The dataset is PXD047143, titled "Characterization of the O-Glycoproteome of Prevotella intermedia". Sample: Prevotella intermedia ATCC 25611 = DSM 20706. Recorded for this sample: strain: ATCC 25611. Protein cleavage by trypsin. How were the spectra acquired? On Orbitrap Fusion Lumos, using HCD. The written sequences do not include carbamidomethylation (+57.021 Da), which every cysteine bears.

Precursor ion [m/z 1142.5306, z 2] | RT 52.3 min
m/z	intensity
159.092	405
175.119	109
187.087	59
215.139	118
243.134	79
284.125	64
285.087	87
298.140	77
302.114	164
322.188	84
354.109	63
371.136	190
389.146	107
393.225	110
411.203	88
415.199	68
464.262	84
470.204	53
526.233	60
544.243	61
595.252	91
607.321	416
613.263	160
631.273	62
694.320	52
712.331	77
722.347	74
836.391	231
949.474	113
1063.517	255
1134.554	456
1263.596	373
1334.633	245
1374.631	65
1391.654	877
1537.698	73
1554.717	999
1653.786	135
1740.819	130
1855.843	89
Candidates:
  ELWDSVYGAEANINDE(me)AAFR, strong, 90%
Molecular formula: C101H146N26O35 | Calculated monoisotopic mass: 2283.0444 Da | Cleavages seen: 18 of 19 | Order taken from the database: E1-L2
Assigned peaks:
mz,ion
159.092,W immonium
175.119,y1+
215.139,a2+
243.134,b2+
302.114,internal WD
322.188,y2+
371.136,internal WDS-H2O
389.146,internal WDS
393.225,y3+
411.203,b3-H2O+
415.199,internal LWD
464.262,y4+
526.233,b4-H2O+
544.243,b4+
607.321,y5+
613.263,b5-H2O+
631.273,b5+
712.331,b6-H2O+
722.347,y6+
836.391,y7+
949.474,y8+
1063.517,y9+
1134.554,y10+
1263.596,y11+
1334.633,y12+
1374.631,y13-NH3+
1391.654,y13+
1537.698,y14-NH3+
1554.717,y14+
1653.786,y15+
1740.819,y16+
1855.843,y17+